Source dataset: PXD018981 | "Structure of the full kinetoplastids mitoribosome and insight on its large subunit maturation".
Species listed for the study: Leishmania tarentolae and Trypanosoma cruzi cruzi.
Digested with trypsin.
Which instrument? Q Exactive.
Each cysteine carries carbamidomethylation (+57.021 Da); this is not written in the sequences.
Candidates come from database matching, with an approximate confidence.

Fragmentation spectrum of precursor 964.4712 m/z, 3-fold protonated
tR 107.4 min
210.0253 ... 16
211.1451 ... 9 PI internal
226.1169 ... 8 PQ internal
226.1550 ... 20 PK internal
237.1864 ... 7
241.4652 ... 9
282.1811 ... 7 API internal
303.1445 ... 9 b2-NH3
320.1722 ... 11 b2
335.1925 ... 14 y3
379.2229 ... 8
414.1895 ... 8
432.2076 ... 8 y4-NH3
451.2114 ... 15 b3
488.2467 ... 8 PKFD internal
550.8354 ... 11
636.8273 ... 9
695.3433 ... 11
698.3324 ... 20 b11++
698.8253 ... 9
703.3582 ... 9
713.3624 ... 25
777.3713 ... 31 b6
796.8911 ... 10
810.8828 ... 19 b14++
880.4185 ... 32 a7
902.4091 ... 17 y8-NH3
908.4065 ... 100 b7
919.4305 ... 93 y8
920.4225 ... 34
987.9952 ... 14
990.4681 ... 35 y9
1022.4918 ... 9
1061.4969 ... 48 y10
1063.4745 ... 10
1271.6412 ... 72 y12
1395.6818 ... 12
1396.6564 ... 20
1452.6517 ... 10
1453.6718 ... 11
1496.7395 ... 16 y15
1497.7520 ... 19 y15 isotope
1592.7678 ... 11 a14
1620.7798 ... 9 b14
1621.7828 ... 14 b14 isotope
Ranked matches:
  YRMPTQMPKFDGPAPIAAPQNMNSTK (0.90)
Formula: C126H199N35O37S3; Mass error: -0.4 ppm; Share of listed intensity explained: 72%; Cleavages seen: 10 of 25; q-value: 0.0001; Neutral mass: 2890.392 Da